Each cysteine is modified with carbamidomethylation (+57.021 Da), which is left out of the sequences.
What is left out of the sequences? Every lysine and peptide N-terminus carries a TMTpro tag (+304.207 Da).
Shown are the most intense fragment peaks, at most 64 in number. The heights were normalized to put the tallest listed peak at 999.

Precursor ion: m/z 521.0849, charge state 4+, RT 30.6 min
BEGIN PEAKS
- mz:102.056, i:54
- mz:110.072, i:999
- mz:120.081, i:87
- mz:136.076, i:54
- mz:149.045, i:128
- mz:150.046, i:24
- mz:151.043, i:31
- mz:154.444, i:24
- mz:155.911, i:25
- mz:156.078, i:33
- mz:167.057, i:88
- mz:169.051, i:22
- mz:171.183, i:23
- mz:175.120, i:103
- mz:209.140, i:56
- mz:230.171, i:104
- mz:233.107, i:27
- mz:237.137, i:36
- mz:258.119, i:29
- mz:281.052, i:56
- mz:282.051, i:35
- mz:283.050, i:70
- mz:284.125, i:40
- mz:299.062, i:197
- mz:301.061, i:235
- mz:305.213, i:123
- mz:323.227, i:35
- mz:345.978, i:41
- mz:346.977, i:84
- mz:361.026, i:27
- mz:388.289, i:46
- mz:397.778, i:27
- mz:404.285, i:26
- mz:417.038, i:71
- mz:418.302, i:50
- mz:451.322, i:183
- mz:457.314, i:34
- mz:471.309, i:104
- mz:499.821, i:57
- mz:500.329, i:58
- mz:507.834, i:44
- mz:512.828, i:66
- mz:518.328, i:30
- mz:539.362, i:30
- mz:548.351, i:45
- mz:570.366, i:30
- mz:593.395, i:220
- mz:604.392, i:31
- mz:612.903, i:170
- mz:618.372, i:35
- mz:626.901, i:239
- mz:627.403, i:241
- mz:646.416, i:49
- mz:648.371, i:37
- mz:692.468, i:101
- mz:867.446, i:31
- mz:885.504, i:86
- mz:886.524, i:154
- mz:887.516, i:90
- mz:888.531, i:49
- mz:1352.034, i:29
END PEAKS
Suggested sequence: KGFTPLHVAAK
ID confidence: 99%
Also possible: none
Monoisotopic mass: 2080.2979 Da
Precursor error: +6.1 ppm
Explained intensity: 43%
Neutral mass: 2080.310 Da
Fragment ions:
BEGIN PEAKS
- mz:102.056, i:54, id:unknown
- mz:110.072, i:999, id:imm(H)
- mz:120.081, i:87, id:imm(F)
- mz:136.076, i:54, id:unknown
- mz:149.045, i:128, id:unknown
- mz:150.046, i:24, id:unknown
- mz:151.043, i:31, id:unknown
- mz:154.444, i:24, id:unknown
- mz:155.911, i:25, id:unknown
- mz:156.078, i:33, id:unknown
- mz:167.057, i:88, id:unknown
- mz:169.051, i:22, id:unknown
- mz:171.183, i:23, id:unknown
- mz:175.120, i:103, id:unknown
- mz:209.140, i:56, id:unknown
- mz:230.171, i:104, id:unknown
- mz:233.107, i:27, id:unknown
- mz:237.137, i:36, id:unknown
- mz:258.119, i:29, id:unknown
- mz:281.052, i:56, id:unknown
- mz:282.051, i:35, id:unknown
- mz:283.050, i:70, id:unknown
- mz:284.125, i:40, id:unknown
- mz:299.062, i:197, id:unknown
- mz:301.061, i:235, id:unknown
- mz:305.213, i:123, id:unknown
- mz:323.227, i:35, id:unknown
- mz:345.978, i:41, id:unknown
- mz:346.977, i:84, id:unknown
- mz:361.026, i:27, id:unknown
- mz:388.289, i:46, id:unknown
- mz:397.778, i:27, id:b(2)^2
- mz:404.285, i:26, id:unknown
- mz:417.038, i:71, id:unknown
- mz:418.302, i:50, id:unknown
- mz:451.322, i:183, id:y(1)
- mz:457.314, i:34, id:unknown
- mz:471.309, i:104, id:b(3)^2
- mz:499.821, i:57, id:unknown
- mz:500.329, i:58, id:unknown
- mz:507.834, i:44, id:unknown
- mz:512.828, i:66, id:b(4)-H2O^2
- mz:518.328, i:30, id:unknown
- mz:539.362, i:30, id:unknown
- mz:548.351, i:45, id:unknown
- mz:570.366, i:30, id:b(5)^2
- mz:593.395, i:220, id:y(3)
- mz:604.392, i:31, id:unknown
- mz:612.903, i:170, id:unknown
- mz:618.372, i:35, id:unknown
- mz:626.901, i:239, id:b(6)^2
- mz:627.403, i:241, id:b(6)^2 iso1
- mz:646.416, i:49, id:unknown
- mz:648.371, i:37, id:unknown
- mz:692.468, i:101, id:y(4)
- mz:867.446, i:31, id:unknown
- mz:885.504, i:86, id:unknown
- mz:886.524, i:154, id:unknown
- mz:887.516, i:90, id:unknown
- mz:888.531, i:49, id:unknown
- mz:1352.034, i:29, id:unknown
END PEAKS

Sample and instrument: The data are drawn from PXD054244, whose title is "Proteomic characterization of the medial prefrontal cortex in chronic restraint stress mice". Sample origin: Mus musculus. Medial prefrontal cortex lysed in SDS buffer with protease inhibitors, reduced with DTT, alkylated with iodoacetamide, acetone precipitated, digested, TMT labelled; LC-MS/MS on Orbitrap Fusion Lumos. Proteolysis was carried out with trypsin. MS/MS acquired on Orbitrap Fusion Lumos.